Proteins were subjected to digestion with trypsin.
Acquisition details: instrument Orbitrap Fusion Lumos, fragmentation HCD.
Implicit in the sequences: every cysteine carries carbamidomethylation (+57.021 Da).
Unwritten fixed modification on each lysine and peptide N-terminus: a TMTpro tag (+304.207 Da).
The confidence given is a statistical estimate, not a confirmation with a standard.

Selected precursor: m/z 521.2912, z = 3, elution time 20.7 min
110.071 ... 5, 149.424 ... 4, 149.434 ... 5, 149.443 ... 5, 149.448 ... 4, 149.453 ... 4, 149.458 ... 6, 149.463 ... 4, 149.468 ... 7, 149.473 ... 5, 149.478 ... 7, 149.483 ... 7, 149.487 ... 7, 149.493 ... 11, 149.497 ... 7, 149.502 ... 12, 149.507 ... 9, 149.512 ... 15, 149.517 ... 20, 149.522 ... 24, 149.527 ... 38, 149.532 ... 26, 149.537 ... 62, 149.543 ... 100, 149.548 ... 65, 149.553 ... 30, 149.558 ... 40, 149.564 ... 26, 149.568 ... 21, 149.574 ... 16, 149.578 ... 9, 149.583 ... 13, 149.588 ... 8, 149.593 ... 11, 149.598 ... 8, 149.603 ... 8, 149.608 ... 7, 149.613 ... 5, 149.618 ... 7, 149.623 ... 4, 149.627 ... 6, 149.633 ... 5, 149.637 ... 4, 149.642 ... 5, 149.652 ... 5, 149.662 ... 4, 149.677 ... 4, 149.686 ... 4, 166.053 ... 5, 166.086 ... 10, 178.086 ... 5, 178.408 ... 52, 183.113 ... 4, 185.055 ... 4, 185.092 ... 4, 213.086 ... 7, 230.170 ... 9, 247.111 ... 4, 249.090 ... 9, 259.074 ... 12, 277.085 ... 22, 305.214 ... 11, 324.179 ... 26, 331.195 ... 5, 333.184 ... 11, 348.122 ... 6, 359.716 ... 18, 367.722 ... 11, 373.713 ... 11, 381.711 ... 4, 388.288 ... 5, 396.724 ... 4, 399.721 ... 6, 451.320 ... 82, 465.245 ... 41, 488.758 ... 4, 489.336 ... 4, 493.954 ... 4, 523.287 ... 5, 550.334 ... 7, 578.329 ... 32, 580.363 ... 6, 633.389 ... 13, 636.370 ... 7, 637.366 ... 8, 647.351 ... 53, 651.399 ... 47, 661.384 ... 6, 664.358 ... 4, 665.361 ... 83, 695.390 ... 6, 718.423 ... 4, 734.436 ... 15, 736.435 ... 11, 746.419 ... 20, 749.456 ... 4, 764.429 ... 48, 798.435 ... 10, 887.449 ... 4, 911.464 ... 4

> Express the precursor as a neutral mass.
The expression (m/z − 1.00728) × 3 evaluates to 1560.852 Da.

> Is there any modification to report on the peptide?
Yes, it has oxidation on M5.

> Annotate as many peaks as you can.
mz,ion
451.320,y1 +K
651.399,y3 +EA
798.435,y4 +M(ox)
399.721,y4^2+
465.245,b1 +C
578.329,b2 +L
665.361,b3 +S
764.429,b4 +V
911.464,b5 +M(ox)
633.389,y3-H2O
734.436,y4-CH4SO
367.722,y4-CH4SO^2+
647.351,b3-H2O
746.419,b4-H2O
550.334,a2
637.366,a3
736.435,a4
348.122,int(M(ox)EA)
305.214,cleaved tag

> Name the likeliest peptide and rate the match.
CLSVM(ox)EAK
Reliability: 99%

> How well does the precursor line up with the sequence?
Against the calculated m/z of 521.2906, the error is +1.1 ppm.

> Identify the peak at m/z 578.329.
m/z 578.329 corresponds to b2, i.e. the first 2 residues (CL), charge 1+.